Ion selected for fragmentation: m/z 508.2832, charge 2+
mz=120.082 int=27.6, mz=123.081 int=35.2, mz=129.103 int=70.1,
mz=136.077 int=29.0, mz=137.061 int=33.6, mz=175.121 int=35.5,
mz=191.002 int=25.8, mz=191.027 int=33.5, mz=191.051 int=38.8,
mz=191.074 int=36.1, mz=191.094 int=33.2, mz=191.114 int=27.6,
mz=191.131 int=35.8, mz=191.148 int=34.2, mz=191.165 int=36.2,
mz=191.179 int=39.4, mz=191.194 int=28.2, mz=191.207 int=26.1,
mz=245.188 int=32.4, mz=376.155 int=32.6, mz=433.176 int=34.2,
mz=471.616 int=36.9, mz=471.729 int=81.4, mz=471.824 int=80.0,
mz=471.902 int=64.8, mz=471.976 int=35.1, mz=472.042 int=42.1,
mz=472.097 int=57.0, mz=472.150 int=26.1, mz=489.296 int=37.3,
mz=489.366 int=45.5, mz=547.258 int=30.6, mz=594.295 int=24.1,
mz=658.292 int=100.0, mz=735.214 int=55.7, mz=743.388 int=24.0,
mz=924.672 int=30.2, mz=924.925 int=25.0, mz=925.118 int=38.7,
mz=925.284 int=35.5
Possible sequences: {"M[+15.9949]EVGPQLLL": "likely, 65%"}
Fragment annotation:
245.19  y2
376.16  b3
433.18  b4
658.29  b6

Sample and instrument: The material is from Homo sapiens. Conditions of this sample: strain: HEK293T; material: cells; treatment: mitomycin C; dose: 100 ng/ml; time: 24 h; extract: tandem affinity purification (streptavidin and S-protein beads). Protease: trypsin. The peptide ions were fragmented by HCD; the mass spectrometer was Q Exactive.